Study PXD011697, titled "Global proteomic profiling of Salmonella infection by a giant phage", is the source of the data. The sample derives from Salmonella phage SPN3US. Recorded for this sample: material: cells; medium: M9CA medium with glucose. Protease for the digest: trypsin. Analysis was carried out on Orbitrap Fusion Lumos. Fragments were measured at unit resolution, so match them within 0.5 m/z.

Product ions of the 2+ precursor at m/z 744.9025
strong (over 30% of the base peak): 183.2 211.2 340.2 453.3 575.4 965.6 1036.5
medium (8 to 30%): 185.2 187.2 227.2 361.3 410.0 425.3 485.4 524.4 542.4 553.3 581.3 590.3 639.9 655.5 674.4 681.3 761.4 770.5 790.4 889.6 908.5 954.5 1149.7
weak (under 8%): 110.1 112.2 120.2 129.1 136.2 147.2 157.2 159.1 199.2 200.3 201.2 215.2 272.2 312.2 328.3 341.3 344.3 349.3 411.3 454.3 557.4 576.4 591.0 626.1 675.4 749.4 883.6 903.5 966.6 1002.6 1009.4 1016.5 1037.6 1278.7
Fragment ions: 112.2 (a1), 120.2 (Imm-F), 129.1 (y1-H2O), 147.2 (y1), 183.2 (a2), 211.2 (b2), 312.2 (a3), 340.2 (b3), 349.3 (y3), 425.3 (a4), 453.3 (b4), 454.3 (b4 M+1), 524.4 (b5), 557.4 (y5-H2O), 575.4 (y5), 576.4 (y5 M+1), 581.3 (b6), 639.9 (y12 2+), 674.4 (y6), 761.4 (y7), 908.5 (y8), 965.6 (y9), 966.6 (y9 M+1), 1036.5 (y10), 1037.6 (y10 M+1), 1149.7 (y11), 1278.7 (y12)
Sequences that fit: {"[Delta:H(2)C(2)]-IAELAGFSVPETTK": "90%"}
Monoisotopic mass: 1487.7872 Da | Precursor mass error: +2.2 ppm | Intensity explained: 65% | Backbone bonds with an ion: 10 of 13 | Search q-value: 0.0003 | Order not fixed by the main ion series: I1-A2, P10-E11